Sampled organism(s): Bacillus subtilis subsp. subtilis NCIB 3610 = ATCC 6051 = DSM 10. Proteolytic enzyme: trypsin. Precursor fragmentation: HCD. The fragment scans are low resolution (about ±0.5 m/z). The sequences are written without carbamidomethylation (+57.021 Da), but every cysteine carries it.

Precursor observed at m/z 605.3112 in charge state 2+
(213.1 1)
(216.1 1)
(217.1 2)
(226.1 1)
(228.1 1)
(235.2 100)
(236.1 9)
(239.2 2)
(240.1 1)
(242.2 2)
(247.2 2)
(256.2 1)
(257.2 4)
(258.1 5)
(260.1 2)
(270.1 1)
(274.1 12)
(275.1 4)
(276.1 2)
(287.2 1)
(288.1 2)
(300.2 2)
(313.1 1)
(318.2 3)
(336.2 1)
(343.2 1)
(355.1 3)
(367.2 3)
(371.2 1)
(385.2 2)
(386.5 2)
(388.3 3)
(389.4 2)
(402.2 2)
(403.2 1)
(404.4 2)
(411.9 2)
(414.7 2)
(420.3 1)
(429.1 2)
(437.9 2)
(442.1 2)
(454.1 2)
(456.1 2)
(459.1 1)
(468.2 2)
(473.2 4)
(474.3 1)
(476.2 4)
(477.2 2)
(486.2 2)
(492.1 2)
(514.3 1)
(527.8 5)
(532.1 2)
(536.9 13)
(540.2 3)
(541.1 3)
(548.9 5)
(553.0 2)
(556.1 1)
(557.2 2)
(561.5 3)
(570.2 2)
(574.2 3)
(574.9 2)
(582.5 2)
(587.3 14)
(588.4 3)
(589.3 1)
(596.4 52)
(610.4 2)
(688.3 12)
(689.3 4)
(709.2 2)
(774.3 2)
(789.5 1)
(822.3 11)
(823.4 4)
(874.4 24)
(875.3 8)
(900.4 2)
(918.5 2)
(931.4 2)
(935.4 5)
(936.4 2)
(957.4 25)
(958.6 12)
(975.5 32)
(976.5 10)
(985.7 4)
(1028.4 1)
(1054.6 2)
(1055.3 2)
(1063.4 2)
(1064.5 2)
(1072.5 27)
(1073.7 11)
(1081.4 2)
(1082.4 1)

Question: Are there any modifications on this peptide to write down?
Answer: No, there is none to report.

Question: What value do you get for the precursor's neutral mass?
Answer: The calculation (m/z − 1.00728) × 2 returns 1208.608 Da.

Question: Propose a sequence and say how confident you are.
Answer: {"HPTWTNAQVR": 0.99}

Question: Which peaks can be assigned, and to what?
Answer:
m/z 235.2: b2
m/z 257.2: y2-NH3
m/z 274.1: y2
m/z 318.2: b3-H2O
m/z 402.2: y3
m/z 473.2: y4
m/z 474.3: y4 M+1
m/z 536.9: y9²⁺
m/z 570.2: y5-NH3
m/z 587.3: y5
m/z 588.4: y5 M+1
m/z 596.4: p-H2O²⁺
m/z 688.3: y6
m/z 689.3: y6 M+1
m/z 874.4: y7
m/z 875.3: y7 M+1
m/z 957.4: y8-H2O
m/z 958.6: y8-H2O M+1
m/z 975.5: y8
m/z 976.5: y8 M+1
m/z 1072.5: y9
m/z 1073.7: y9 M+1

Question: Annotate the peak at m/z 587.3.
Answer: Ion: y5. m/z: 587.3. Corresponds to the last 5 residues (NAQVR), charge 1+.

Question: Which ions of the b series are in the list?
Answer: b2.

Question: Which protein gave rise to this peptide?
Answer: Subtilisin E (aprE, P04189), residues 344 to 353.